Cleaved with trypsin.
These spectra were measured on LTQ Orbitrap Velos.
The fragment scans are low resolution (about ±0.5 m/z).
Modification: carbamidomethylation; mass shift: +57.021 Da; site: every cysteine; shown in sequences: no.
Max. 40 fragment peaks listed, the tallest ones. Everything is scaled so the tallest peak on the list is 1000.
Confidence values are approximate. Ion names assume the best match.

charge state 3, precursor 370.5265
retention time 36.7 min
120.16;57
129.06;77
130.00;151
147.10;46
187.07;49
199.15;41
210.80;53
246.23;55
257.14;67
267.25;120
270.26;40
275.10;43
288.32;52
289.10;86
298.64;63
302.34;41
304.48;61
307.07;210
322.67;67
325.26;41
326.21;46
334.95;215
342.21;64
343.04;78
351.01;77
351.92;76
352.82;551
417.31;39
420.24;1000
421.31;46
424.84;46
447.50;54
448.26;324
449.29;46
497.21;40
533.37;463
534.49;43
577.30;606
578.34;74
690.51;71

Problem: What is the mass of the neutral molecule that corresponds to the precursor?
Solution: 1108.558 Da. Working: subtract the proton mass 1.00728 from the m/z, then multiply by 3.

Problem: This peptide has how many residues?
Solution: 9 residues long.

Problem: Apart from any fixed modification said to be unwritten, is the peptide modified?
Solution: Nope.

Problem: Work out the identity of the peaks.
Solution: y1 147.10, y2 307.07, y3 420.24, y4 533.37, y4²⁺ 267.25, b4 448.26, b5 577.30, b6 690.51, y1-NH3 130.00, b5²⁺ or y2-H2O 289.10, F immonium 120.16, y3 isotope 421.31, b4 isotope 449.29, y4 isotope 534.49, b5 isotope 578.34

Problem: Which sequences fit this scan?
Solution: KGDFELLCK (0.99)